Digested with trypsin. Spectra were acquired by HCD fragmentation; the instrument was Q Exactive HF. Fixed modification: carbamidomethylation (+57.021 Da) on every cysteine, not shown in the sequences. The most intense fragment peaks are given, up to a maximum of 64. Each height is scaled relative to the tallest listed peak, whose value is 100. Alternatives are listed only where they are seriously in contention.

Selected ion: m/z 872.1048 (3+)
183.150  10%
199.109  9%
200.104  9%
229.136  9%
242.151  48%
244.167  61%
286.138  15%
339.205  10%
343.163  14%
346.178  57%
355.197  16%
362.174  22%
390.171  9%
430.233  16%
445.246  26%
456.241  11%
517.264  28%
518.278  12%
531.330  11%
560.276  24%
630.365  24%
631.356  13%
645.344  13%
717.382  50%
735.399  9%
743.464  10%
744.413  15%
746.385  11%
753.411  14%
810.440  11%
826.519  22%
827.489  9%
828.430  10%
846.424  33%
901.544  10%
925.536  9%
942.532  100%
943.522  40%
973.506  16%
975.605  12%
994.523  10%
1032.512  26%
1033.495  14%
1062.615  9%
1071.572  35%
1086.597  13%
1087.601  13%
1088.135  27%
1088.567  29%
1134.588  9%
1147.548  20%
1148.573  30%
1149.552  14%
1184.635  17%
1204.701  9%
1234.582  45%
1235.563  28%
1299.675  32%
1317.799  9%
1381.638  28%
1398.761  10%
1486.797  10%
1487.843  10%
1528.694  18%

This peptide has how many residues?
24 amino acid residues.

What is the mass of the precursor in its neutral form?
It comes to 2613.293 Da, via (m/z − 1.00728) × 3.

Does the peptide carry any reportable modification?
No, none to report.

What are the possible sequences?
GIAVDPTVGYLFFSDWESLSGEPK - firm, 99%

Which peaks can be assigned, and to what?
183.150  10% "n/a"
199.109  9% "n/a"
200.104  9% "n/a"
229.136  9% "n/a"
242.151  48% "b3"
244.167  61% "y2"
286.138  15% "n/a"
339.205  10% "n/a"
343.163  14% "n/a"
346.178  57% "n/a"
355.197  16% "y3-H2O"
362.174  22% "n/a"
390.171  9% "n/a"
430.233  16% "y4"
445.246  26% "n/a"
456.241  11% "b5"
517.264  28% "y5"
518.278  12% "n/a"
531.330  11% "n/a"
560.276  24% "n/a"
630.365  24% "n/a"
631.356  13% "n/a"
645.344  13% "n/a"
717.382  50% "y7"
735.399  9% "b8-H2O"
743.464  10% "n/a"
744.413  15% "n/a"
746.385  11% "n/a"
753.411  14% "b8"
810.440  11% "b9"
826.519  22% "n/a"
827.489  9% "n/a"
828.430  10% "n/a"
846.424  33% "y8"
901.544  10% "n/a"
925.536  9% "n/a"
942.532  100% "n/a"
943.522  40% "n/a"
973.506  16% "b10"
975.605  12% "n/a"
994.523  10% "n/a"
1032.512  26% "y9"
1033.495  14% "n/a"
1062.615  9% "n/a"
1071.572  35% "n/a"
1086.597  13% "b11"
1087.601  13% "b11 13C"
1088.135  27% "n/a"
1088.567  29% "n/a"
1134.588  9% "n/a"
1147.548  20% "y10"
1148.573  30% "n/a"
1149.552  14% "n/a"
1184.635  17% "n/a"
1204.701  9% "n/a"
1234.582  45% "y11"
1235.563  28% "n/a"
1299.675  32% "n/a"
1317.799  9% "n/a"
1381.638  28% "y12"
1398.761  10% "n/a"
1486.797  10% "n/a"
1487.843  10% "n/a"
1528.694  18% "y13"

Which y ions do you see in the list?
y2, y4, y5, y7, y8, y9, y10, y11, y12 and y13.

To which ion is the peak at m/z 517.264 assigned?
You are looking at y5 at m/z 517.264, which corresponds to the last 5 residues (SGEPK), charge 1+.